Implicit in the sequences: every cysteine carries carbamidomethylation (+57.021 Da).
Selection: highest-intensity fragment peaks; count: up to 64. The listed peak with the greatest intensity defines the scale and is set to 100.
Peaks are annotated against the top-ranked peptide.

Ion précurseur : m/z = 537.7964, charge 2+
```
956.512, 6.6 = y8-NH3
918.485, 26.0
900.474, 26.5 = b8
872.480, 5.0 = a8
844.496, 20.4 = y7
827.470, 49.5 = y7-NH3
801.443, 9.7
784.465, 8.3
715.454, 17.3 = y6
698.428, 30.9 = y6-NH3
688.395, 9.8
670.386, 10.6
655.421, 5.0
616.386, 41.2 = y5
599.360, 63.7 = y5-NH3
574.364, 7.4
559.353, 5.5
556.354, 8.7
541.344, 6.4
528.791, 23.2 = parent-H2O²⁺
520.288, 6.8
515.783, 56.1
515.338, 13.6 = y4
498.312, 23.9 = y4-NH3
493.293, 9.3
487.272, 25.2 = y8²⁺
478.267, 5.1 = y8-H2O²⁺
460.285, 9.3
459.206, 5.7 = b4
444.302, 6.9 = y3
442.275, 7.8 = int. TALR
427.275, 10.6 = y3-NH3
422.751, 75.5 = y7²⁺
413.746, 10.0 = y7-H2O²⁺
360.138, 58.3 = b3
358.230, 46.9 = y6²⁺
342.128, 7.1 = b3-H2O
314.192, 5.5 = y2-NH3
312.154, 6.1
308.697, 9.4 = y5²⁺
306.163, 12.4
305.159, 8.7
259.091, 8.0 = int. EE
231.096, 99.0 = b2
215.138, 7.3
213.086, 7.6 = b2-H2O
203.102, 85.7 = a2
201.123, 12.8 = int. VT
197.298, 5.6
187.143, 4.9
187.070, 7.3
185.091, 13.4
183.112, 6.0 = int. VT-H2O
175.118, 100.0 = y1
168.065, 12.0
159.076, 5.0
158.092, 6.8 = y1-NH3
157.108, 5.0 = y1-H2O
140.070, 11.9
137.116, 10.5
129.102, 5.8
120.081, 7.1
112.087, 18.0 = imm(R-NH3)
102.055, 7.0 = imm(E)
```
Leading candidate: TEEVTALRR - 99%
Chemical formula: C44H79N15O16 | Monoisotopic mass: 1073.5829 Da | Mass error: -4.3 ppm | Bond coverage: 7 of 8 | From protein: Kinesin-like protein KIF21A (KIF21A, Q7Z4S6) | Organism: Homo sapiens | Order not shown by the fragments: L7-R8

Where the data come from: Biological source: Homo sapiens. Sample details: strain: HEK293; material: cells; extract: total proteome; method: SILAC labelling; fraction: 13. Cleaved with trypsin. Ions fragmented via HCD.